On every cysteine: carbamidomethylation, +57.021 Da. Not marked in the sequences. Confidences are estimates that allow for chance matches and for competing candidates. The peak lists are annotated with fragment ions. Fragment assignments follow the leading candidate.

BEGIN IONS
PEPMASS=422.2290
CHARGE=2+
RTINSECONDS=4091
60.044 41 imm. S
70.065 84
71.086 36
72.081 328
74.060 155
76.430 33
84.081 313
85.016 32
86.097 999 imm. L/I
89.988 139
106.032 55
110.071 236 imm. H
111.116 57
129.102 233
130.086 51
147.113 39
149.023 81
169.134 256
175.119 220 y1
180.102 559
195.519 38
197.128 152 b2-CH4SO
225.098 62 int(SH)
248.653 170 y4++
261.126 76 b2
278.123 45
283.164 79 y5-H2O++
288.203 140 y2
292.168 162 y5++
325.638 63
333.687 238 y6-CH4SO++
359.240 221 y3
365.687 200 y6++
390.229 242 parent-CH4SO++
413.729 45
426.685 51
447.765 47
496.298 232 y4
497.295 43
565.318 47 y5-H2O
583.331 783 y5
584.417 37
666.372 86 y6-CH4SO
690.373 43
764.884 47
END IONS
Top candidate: LM(ox)SHALR - 99%
Mods: oxidation on M2; Formula: C35H62N12O10S; Theoretical neutral mass: 842.4433 Da; Precursor error: +0.2 ppm; Intensity explained: 60%; Source protein: Protein RecA (recA, P42445); Protein positions: 171-177; Taxon: Helicobacter pylori; Precursor neutral mass: 842.443 Da

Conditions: Sample conditions: organism: Helicobacter pylori. Peptides were produced with trypsin as the protease.